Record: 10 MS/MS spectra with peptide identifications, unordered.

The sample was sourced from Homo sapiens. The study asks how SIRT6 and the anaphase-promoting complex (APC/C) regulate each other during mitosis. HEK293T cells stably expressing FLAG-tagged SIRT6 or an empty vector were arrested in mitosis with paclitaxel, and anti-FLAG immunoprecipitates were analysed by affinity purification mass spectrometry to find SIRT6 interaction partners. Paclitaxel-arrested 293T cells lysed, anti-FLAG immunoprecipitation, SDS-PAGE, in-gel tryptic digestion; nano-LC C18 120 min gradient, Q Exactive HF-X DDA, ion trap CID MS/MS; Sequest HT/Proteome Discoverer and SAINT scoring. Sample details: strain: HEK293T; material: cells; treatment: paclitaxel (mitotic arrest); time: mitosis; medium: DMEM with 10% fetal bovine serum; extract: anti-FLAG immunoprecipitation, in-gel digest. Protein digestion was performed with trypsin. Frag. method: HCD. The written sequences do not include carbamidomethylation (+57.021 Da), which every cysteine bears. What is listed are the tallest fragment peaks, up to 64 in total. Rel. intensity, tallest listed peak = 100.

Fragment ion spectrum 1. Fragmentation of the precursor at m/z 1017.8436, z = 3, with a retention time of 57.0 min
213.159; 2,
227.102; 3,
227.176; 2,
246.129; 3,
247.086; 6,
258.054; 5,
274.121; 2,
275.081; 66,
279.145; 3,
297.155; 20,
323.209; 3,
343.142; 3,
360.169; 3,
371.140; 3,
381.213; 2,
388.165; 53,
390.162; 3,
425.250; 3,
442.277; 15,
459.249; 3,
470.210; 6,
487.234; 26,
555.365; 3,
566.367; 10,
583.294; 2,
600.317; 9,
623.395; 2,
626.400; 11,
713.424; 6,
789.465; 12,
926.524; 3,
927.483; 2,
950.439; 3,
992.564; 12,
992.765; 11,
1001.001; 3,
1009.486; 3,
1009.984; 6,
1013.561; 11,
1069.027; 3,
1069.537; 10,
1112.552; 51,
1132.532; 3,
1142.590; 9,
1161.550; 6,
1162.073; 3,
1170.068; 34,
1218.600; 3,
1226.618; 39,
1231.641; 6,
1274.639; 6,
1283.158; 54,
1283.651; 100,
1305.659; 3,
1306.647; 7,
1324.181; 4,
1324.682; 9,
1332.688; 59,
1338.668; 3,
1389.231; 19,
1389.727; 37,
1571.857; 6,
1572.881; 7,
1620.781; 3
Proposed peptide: NCIVLIDSTPYRQWYESHYALPLGR (0.99)
PTMs: only the fixed ones | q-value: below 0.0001 | Protein: Small ribosomal subunit protein eS8 (RPS8, P62241) | Measured neutral mass: 3050.509 Da
Fragment ions:
- internal-IV, 213.159
- internal-LI, 227.176
- internal-CI-CO, 246.129
- a2, 247.086
- b2-NH3, 258.054
- internal-CI, 274.121
- b2, 275.081
- a3, 360.169
- b3-NH3, 371.140
- b3, 388.165
- y4-NH3, 425.250
- y4, 442.277
- b4-NH3, 470.210
- b4, 487.234
- y5, 555.365
- b5-NH3, 583.294
- b5, 600.317
- y6, 626.400
- y7, 789.465
- y8, 926.524
- y16-NH3++, 1009.984
- y9, 1013.561
- y17++, 1069.027
- y18++, 1112.552
- y10, 1142.590
- y19-NH3++, 1161.550
- y19++, 1170.068
- y20++, 1226.618
- y21-NH3++, 1274.639
- y21++, 1283.158
- y21++ M+1, 1283.651
- y11, 1305.659
- y22-NH3++, 1324.181
- y22-NH3++ M+1, 1324.682
- y22++, 1332.688
- y23++, 1389.231
- y23++ M+1, 1389.727

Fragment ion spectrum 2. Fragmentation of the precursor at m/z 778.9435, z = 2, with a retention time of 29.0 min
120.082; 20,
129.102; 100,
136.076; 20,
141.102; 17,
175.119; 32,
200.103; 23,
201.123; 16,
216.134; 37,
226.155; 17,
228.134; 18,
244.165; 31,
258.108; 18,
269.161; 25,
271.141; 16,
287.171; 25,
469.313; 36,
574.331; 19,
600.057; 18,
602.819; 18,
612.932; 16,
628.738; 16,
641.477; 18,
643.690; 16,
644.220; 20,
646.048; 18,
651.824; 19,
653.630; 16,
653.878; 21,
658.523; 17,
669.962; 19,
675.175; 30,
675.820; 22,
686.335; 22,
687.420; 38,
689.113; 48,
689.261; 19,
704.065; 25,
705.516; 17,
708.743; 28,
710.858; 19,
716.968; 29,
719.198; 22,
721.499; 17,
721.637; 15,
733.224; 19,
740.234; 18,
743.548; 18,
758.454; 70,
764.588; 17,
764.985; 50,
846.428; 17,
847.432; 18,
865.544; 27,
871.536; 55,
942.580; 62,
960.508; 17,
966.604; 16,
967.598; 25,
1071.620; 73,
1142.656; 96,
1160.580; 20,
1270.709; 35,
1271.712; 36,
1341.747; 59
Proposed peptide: SKAQAEALALQASLR (0.99)
PTMs: none | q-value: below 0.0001 | Protein: Transforming acidic coiled-coil-containing protein 3 (TACC3, Q9Y6A5) | Measured neutral mass: 1555.872 Da
Fragment ions:
- y1, 175.119
- b2, 216.134
- b3-H2O, 269.161
- internal-AQA, 271.141
- b3, 287.171
- y5, 574.331
- y6, 687.420
- y7, 758.454
- y8, 871.536
- y9, 942.580
- y10, 1071.620
- y11, 1142.656
- y12, 1270.709
- y12 M+1, 1271.712
- y13, 1341.747

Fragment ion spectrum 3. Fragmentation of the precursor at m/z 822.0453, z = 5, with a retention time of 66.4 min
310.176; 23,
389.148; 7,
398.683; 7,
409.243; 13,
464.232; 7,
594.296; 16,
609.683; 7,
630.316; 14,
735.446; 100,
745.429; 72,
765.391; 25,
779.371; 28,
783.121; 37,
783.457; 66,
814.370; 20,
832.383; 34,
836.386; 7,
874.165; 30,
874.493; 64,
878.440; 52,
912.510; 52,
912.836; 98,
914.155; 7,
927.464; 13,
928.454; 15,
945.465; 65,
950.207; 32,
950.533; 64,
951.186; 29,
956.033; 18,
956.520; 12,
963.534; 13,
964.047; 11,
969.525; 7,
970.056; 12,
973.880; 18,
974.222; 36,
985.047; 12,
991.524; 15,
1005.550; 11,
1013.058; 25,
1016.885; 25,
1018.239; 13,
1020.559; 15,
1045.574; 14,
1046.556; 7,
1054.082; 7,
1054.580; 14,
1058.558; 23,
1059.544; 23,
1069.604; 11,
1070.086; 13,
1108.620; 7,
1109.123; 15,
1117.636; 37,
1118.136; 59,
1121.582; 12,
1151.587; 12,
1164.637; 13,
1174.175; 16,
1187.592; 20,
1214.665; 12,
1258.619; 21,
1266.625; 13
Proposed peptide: KDGNASGTTLLEALDCILPPTRPTDKPLRLPLQDVYK (0.90)
PTMs: only the fixed ones | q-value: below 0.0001 | Measured neutral mass: 4105.190 Da
Fragment ions:
- y2, 310.176
- internal-LDC, 389.148
- y3, 409.243
- b10-H2O++, 464.232
- b12++, 594.296
- y12++, 735.446
- y19+++, 745.429
- y20+++, 783.121
- y20+++ M+1, 783.457
- b9-H2O, 814.370
- b9, 832.383
- y22+++, 874.165
- y22+++ M+1, 874.493
- y23+++, 912.510
- y23+++ M+1, 912.836
- b10-H2O, 927.464
- b10-NH3, 928.454
- b10, 945.465
- y24+++, 950.207
- y24+++ M+1, 950.533
- y16++, 970.056
- y25+++, 973.880
- y25+++ M+1, 974.222
- y26+++, 1016.885
- y27+++, 1054.580
- b11, 1058.558
- y19-H2O++, 1108.620
- y19-NH3++, 1109.123
- y19++, 1117.636
- y19++ M+1, 1118.136
- y20++, 1174.175
- b12, 1187.592
- b13, 1258.619

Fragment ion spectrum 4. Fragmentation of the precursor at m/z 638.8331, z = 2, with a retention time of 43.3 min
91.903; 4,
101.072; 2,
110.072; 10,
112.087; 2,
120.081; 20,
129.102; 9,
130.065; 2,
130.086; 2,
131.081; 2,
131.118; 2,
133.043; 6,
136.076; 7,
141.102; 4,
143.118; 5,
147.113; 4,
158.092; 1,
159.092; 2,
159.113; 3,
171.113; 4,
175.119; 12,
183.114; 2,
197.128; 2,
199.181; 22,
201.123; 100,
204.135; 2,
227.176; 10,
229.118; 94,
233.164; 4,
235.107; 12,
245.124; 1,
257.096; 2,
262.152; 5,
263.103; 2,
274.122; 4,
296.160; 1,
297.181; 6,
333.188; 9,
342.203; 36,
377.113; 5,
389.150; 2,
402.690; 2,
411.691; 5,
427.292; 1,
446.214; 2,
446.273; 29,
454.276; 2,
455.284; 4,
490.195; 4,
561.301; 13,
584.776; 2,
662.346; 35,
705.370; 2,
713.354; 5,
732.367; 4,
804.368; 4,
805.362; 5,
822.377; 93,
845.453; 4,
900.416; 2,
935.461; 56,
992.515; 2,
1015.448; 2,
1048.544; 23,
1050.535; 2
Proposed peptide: DILLCTDIASR (0.99)
PTMs: only the fixed ones | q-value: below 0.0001 | Protein: Probable ATP-dependent RNA helicase DDX28 (DDX28, Q9NUL7) | Measured neutral mass: 1275.652 Da
Fragment ions:
- immonium R-NH3, 112.087
- immonium C(cam), 133.043
- y1-NH3, 158.092
- y1, 175.119
- internal-IL-CO, 199.181
- a2, 201.123
- internal-IL, 227.176
- b2, 229.118
- y2-NH3, 245.124
- y2, 262.152
- internal-LC, 274.122
- y3, 333.188
- b3, 342.203
- internal-CTD, 377.113
- y7-H2O++, 402.690
- y7++, 411.691
- a4, 427.292
- y4, 446.273
- b4, 455.284
- internal-LCTD, 490.195
- y5, 561.301
- y6, 662.346
- y7-H2O, 804.368
- y7, 822.377
- y8, 935.461
- y9, 1048.544

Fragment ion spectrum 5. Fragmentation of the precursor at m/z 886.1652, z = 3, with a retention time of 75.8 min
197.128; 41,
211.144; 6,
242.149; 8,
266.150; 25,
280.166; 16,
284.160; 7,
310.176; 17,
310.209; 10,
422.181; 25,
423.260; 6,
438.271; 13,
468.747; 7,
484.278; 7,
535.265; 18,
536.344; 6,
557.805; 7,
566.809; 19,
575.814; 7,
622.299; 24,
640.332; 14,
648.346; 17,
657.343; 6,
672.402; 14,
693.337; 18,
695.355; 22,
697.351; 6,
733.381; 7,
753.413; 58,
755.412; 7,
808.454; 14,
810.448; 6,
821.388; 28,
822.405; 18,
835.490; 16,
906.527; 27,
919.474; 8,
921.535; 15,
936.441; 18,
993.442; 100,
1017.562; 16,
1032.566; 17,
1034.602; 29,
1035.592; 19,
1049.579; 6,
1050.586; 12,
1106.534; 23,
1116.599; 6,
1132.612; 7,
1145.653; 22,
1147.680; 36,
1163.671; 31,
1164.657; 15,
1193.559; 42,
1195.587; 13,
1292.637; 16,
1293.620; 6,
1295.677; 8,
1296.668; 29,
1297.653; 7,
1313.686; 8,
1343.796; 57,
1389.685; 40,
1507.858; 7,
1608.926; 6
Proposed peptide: QKHDGTVGLLTYPVLQAADILLYK (0.90)
PTMs: none | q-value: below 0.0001 | Protein: Tryptophan--tRNA ligase, mitochondrial (WARS2, Q9UGM6) | Measured neutral mass: 2655.474 Da
Fragment ions:
- y2, 310.176
- y3, 423.260
- internal-PVLQ, 438.271
- b9++, 468.747
- y4, 536.344
- b11-H2O++, 566.809
- b11++, 575.814
- b12-H2O++, 648.346
- b12++, 657.343
- y12++, 672.402
- b13-NH3++, 697.351
- b14++, 755.412
- y7, 835.490
- y8, 906.527
- b9-NH3, 919.474
- y9-NH3, 1017.562
- b10-NH3, 1032.566
- y9, 1034.602
- b10, 1049.579
- b11-H2O, 1132.612
- y10, 1147.680
- b12-H2O, 1295.677
- b12-NH3, 1296.668
- b12, 1313.686
- y12, 1343.796

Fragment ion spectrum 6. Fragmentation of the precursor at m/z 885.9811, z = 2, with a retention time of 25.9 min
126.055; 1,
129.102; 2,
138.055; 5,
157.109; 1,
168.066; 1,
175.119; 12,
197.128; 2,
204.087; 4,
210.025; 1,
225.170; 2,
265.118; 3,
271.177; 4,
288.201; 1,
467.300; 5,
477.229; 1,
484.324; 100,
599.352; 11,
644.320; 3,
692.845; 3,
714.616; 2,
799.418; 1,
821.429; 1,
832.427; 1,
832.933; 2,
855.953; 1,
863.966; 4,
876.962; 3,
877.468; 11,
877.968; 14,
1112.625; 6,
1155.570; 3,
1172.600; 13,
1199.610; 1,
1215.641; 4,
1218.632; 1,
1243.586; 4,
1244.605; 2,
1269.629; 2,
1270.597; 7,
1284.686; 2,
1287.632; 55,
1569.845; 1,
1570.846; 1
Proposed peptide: RIFHTVTTTDDPVIR (0.90)
PTMs: none | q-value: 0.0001 | Protein: Eukaryotic translation initiation factor 3 subunit D (EIF3D, O15371) | Measured neutral mass: 1769.948 Da
Fragment ions:
- y1-H2O, 157.109
- y1, 175.119
- internal-PV, 197.128
- y2-NH3, 271.177
- y2, 288.201
- y4-NH3, 467.300
- y4, 484.324
- y5, 599.352
- b11++, 644.320
- b12++, 692.845
- y14-NH3++, 799.418
- prec-NH3++, 877.468
- prec-NH3++ M+1, 877.968
- b10-NH3, 1155.570
- b10, 1172.600
- b11-H2O, 1269.629
- b11-NH3, 1270.597
- b11, 1287.632

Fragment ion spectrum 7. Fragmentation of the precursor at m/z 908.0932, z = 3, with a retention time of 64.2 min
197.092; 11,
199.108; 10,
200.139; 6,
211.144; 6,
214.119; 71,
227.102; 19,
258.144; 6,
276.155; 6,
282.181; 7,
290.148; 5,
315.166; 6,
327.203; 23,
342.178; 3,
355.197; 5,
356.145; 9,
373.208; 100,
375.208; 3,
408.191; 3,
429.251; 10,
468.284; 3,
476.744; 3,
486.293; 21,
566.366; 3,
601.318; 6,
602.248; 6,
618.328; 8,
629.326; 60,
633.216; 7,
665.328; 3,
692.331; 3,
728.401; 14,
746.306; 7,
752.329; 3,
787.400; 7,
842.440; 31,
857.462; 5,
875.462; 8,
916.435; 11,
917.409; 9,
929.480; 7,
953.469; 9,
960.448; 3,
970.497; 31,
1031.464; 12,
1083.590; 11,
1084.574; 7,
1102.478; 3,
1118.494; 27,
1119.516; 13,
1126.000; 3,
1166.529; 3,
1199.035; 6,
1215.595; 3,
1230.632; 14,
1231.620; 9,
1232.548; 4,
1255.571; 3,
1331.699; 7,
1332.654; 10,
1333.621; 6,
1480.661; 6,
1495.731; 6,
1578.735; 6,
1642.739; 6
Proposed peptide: VNLFTDFDKYM[Oxidation]TISDEWDIPEK (0.99)
PTMs: oxidation on M11 | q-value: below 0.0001 | Protein: Eukaryotic translation initiation factor 3 subunit B (EIF3B, P55884) | Measured neutral mass: 2721.258 Da
Fragment ions:
- b2-NH3, 197.092
- internal-PE-CO, 199.108
- internal-IP, 211.144
- b2, 214.119
- internal-PE, 227.102
- y2-H2O, 258.144
- y2, 276.155
- b3, 327.203
- y3-H2O, 355.197
- y3, 373.208
- y4-H2O, 468.284
- y4, 486.293
- y5, 601.318
- y6, 787.400
- y7, 916.435
- y8, 1031.464
- y9, 1118.494
- b19-H2O++, 1166.529
- y13-CH4SO, 1578.735
- y13, 1642.739

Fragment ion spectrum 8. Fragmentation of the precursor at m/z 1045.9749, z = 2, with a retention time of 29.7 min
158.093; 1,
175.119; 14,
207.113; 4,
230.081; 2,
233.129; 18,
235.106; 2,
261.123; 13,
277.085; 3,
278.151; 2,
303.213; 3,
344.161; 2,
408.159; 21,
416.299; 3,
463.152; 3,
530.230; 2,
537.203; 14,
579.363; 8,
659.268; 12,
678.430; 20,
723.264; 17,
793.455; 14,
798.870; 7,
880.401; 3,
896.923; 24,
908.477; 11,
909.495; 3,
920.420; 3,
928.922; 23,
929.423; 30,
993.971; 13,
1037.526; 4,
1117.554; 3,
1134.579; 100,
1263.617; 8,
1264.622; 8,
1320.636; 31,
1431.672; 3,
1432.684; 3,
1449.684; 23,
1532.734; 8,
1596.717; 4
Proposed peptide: AYPYM[Oxidation]EGEPEDDVYLKR (0.99)
PTMs: oxidation on M5 | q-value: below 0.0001 | Protein: Large ribosomal subunit protein uL1m (MRPL1, Q9BYD6) | Measured neutral mass: 2089.935 Da
Fragment ions:
- y1-NH3, 158.093
- y1, 175.119
- a2, 207.113
- internal-YP-CO, 233.129
- b2, 235.106
- internal-YP, 261.123
- internal-M[Oxidation]E, 277.085
- y2, 303.213
- internal-PYM[Oxidation], 408.159
- y3, 416.299
- internal-M[Oxidation]EGE, 463.152
- internal-PYM[Oxidation]E, 537.203
- y4, 579.363
- y5, 678.430
- internal-PYM[Oxidation]EGE, 723.264
- y6, 793.455
- y13++, 798.870
- y14++, 880.401
- y15-CH4SO++, 896.923
- y7, 908.477
- y15-NH3++, 920.420
- y15++, 928.922
- y15++ M+1, 929.423
- y8, 1037.526
- y9-NH3, 1117.554
- y9, 1134.579
- y10, 1263.617
- y10 M+1, 1264.622
- y11, 1320.636
- y12-H2O, 1431.672
- y12-NH3, 1432.684
- y12, 1449.684
- y13, 1596.717

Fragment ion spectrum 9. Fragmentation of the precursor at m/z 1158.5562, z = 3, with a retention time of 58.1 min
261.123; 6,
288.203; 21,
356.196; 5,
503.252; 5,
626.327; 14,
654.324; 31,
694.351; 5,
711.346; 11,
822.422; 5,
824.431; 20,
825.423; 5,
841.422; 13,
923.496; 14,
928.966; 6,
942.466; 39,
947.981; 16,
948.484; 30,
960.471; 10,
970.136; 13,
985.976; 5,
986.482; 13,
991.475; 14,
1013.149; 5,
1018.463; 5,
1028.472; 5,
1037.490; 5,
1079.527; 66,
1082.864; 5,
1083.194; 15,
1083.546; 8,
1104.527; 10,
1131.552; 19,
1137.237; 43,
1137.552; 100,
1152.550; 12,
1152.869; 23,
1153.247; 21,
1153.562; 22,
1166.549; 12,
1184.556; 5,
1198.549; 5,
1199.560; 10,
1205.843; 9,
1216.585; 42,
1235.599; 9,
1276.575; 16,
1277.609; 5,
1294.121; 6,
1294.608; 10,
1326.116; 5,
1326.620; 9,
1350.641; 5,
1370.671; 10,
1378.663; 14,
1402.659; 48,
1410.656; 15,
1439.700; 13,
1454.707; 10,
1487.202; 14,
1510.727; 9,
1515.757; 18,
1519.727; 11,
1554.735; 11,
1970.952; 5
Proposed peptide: YPIEHGIITNWDDM[Oxidation]EKIWHHTFYNELR (0.99)
PTMs: oxidation on M14 | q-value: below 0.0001 | Measured neutral mass: 3472.647 Da
Fragment ions:
- b2, 261.123
- y2, 288.203
- b3-H2O, 356.196
- b4, 503.252
- b11-NH3++, 654.324
- y5, 694.351
- b12-H2O++, 711.346
- y12++, 822.422
- y6, 841.422
- b8, 923.496
- y7, 942.466
- y14++, 960.471
- y8, 1079.527
- prec-H2O+++, 1152.550
- prec-NH3+++, 1152.869
- y9-NH3, 1199.560
- y9, 1216.585
- y10, 1402.659
- b12, 1439.700
- y11, 1515.757
- b13, 1554.735
- y15-CH4SO, 1970.952

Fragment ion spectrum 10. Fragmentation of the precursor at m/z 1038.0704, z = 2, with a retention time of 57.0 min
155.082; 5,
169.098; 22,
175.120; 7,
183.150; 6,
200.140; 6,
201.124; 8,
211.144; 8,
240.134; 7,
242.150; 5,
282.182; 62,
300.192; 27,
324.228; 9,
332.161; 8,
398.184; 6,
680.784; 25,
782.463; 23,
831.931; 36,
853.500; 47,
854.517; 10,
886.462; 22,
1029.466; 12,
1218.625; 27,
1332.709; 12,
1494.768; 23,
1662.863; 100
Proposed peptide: ISVLPAYLSYDAPWPVRK (0.90)
PTMs: none | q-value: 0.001 | Protein: Cleavage and polyadenylation specificity factor subunit 1 (CPSF1, Q10570) | Measured neutral mass: 2074.126 Da
Fragment ions:
- internal-PA, 169.098
- internal-LP-CO, 183.150
- b2, 201.124
- internal-LP, 211.144
- b3-H2O, 282.182
- b3, 300.192
- internal-PAY, 332.161
- y6, 782.463
- y14++, 831.931
- y7, 853.500
- y10, 1218.625
- y12, 1494.768
- y14, 1662.863